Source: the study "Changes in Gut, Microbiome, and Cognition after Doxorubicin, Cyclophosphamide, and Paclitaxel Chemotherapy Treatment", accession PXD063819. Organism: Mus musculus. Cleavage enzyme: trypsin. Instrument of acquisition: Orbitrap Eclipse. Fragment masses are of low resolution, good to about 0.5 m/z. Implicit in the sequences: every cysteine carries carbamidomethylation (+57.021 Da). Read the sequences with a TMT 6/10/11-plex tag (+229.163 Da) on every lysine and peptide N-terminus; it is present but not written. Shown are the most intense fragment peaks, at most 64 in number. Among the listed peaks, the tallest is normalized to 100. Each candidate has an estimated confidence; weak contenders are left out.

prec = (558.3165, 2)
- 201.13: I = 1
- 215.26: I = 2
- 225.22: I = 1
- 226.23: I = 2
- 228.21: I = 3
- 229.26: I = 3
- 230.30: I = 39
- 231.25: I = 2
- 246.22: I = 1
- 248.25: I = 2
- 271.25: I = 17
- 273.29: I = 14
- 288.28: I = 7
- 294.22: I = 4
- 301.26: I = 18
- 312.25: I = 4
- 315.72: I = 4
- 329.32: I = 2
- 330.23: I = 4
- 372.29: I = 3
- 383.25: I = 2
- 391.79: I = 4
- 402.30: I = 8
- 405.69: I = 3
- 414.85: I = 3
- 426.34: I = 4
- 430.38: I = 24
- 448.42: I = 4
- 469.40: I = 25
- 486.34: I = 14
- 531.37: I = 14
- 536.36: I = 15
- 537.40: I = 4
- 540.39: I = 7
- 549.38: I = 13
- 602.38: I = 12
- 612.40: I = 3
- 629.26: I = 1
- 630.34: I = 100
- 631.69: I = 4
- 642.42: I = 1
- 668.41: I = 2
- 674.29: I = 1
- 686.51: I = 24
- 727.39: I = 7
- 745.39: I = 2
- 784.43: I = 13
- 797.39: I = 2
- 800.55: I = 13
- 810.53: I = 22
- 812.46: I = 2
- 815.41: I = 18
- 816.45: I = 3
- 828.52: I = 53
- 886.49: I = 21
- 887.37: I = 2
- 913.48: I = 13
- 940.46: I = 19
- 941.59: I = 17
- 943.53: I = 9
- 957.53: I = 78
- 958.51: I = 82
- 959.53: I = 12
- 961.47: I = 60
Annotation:
ion	m/z
b4	630.34
b6	828.52
y4-NH3	469.40
y6	686.51
b2	430.38
b6-H2O	810.53
y7	815.41
b1	301.26
b7	941.59
y2-NH3	271.25
y4	486.34
a3	531.37
a1	273.29
precursor-H2O²⁺	549.38
a4	602.38
a2	402.30
y5-NH3	540.39
b5	727.39
y2	288.28
b4-H2O	612.40
y3-NH3	372.29
y7 13C	816.45
y7-H2O	797.39
y6-H2O	668.41
Plausible peptides:
1. AEEAPTLR (confidence 99%)
Mods: only the fixed ones | Calculated mass: 1114.6185 Da | Bond coverage: 6 of 7 | Source protein: Protein disulfide-isomerase A2 (Pdia2, D3Z6P0) | Protein positions: 333-340 | Species: Mus musculus | Observed mass: 1114.618 Da